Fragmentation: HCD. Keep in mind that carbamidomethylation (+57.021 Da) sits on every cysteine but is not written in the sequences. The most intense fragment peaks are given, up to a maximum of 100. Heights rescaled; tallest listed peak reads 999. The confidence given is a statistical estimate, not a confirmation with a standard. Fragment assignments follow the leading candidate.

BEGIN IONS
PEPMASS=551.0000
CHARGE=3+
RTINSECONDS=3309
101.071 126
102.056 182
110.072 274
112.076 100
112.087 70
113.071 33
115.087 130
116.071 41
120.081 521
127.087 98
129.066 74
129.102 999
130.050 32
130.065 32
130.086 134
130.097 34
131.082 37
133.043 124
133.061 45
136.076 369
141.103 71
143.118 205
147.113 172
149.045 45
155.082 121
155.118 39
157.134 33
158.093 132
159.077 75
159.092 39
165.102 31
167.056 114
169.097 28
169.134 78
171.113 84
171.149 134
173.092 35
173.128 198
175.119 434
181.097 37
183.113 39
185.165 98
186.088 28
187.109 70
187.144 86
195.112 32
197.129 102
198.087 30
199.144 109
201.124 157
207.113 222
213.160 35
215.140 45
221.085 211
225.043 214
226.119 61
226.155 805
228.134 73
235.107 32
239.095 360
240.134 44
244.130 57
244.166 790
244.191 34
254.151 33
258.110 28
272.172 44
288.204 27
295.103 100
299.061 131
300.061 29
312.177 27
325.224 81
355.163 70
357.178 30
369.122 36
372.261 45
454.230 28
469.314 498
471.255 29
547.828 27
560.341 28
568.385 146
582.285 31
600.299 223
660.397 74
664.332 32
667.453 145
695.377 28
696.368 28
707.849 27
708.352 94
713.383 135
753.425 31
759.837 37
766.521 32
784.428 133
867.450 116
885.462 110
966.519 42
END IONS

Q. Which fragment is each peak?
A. 101.071 is imm. Q | 102.056 is imm. E | 129.102 is y1-H2O+ | 130.086 is y1-NH3+ | 147.113 is y1+ | 226.119 is b2-H2O+ | 226.155 is y2-H2O+ | 244.130 is b2+ | 244.166 is y2+ | 325.224 is VPK internal | 357.178 is VQE internal | 372.261 is y3+ | 454.230 is b4-NH3+ | 469.314 is y4+ | 471.255 is b4+ | 568.385 is y5+ | 582.285 is b5-H2O+ | 600.299 is b5+ | 667.453 is y6+ | 695.377 is b6-H2O+ | 713.383 is b6+ | 753.425 is y14-NH3++ | 766.521 is y7+ | 784.428 is b7+ | 867.450 is b8-H2O+ | 885.462 is b8+ | 966.519 is b9-H2O+

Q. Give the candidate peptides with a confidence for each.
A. KDVQEIATVVVPKPK
P(correct): 99%